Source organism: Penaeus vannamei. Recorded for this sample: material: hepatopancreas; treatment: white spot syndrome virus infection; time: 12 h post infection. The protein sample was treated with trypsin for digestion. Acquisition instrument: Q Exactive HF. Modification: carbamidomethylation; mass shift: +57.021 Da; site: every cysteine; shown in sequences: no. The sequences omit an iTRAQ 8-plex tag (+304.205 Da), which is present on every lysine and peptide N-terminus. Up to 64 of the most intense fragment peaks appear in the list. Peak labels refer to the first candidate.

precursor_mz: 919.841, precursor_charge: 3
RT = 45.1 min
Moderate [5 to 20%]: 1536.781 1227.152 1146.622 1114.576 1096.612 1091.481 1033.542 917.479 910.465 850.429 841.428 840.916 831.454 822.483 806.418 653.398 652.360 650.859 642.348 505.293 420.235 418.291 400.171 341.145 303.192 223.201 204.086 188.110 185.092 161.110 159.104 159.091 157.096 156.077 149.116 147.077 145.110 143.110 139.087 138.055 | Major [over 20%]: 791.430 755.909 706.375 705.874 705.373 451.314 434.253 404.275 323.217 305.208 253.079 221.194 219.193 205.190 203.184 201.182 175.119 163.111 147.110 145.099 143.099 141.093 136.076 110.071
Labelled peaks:
- b1, 434.253
- y1, 451.314
- b2, 505.293
- b3, 652.360
- y10++, 822.483
- b9++, 831.454
- b11++, 917.479
- y8, 1096.612
- b7, 1114.576
Candidate sequences:
1) EAFSLFDKDGDGTITTK | probable, 90%
Chemical formula: C102[13C]21H197N28[15N]3O39 | Monoisotopic mass: 2756.5001 Da | Matched intensity: 13% | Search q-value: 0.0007 | Organism: Penaeus vannamei | Precursor neutral mass: 2756.501 Da | Order taken from the database: S4-D7, K8-D9, G10-D11, G12-T16